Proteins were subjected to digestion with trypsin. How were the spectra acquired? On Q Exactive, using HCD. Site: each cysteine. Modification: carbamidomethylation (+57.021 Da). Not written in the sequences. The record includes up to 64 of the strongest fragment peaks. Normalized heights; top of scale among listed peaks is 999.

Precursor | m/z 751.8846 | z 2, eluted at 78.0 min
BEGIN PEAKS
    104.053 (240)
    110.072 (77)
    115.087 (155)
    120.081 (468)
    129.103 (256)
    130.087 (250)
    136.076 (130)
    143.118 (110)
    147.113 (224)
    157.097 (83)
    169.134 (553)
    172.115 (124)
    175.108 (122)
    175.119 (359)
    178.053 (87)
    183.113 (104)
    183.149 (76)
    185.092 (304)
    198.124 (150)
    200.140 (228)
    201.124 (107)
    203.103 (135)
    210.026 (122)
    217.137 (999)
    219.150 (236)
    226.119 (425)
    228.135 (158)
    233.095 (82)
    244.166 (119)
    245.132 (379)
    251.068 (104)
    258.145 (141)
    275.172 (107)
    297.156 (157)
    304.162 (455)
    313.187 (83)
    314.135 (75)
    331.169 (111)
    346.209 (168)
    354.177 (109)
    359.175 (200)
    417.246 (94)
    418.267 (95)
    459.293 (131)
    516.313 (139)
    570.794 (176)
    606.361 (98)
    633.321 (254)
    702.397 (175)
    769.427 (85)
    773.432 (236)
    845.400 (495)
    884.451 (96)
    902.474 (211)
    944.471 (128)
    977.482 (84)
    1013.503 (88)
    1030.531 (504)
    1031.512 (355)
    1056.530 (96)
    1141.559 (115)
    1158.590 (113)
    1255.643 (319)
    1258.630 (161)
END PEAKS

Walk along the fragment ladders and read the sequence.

The precursor appears at m/z 751.8846 with charge 2+; its neutral mass is 1501.755 Da.

From the C-terminus, the y series, with water plus one proton (19.018) as its origin:
y1 147.113: +128.095 = K
y2 275.172: +128.059 = Q
y3 346.209: +71.037 = A
y4 459.293: +113.084 = L/I
y5 606.361: +147.068 = F
y6 769.427: +163.066 = Y
y7 884.451: +115.024 = D
y9 1056.530: +172.079 = a gap that could be A + T
y11 1258.630: +202.100 = maybe T + T
Mass difference, last y ion to MH+: 244.13 = a gap that could be F + P, or L/I + M

What the steps support is [gap 244.13][gap 202.100][gap 172.079]DYFLAQK; they leave the rest open. Any L could be I.

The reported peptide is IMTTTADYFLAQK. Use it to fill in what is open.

244.13: IM, 244.125 by calculation
202.100: TT, 202.095 by calculation
172.079: TA, 172.085 by calculation
Its calculated mass is 1501.749 Da, and the precursor gives 1501.755.

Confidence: confident, 99%
Matched peaks:
| m/z | ion |
|---|---|
| 104.05 | imm. M |
| 120.08 | imm. F |
| 129.10 | y(1)-H2O |
| 130.09 | y(1)-NH3 |
| 136.08 | imm. Y |
| 147.11 | y(1) |
| 217.14 | a(2) |
| 245.13 | b(2) |
| 258.15 | y(2)-NH3 |
| 275.17 | y(2) |
| 313.19 | internal LAQ |
| 346.21 | y(3) |
| 459.29 | y(4) |
| 606.36 | y(5) |
| 769.43 | y(6) |
| 884.45 | y(7) |
| 1056.53 | y(9) |
| 1258.63 | y(11) |
Probably co-isolated: FVPQQEAWVIER, 2+, precursor 751.40. Ions: y(1) 175.12, y(2) 304.16, y(3) 417.25, y(4) 516.31, y(5) 702.40, y(6) 773.43, y(7) 902.47, y(8) 1030.53, y(9) 1158.59, y(10) 1255.64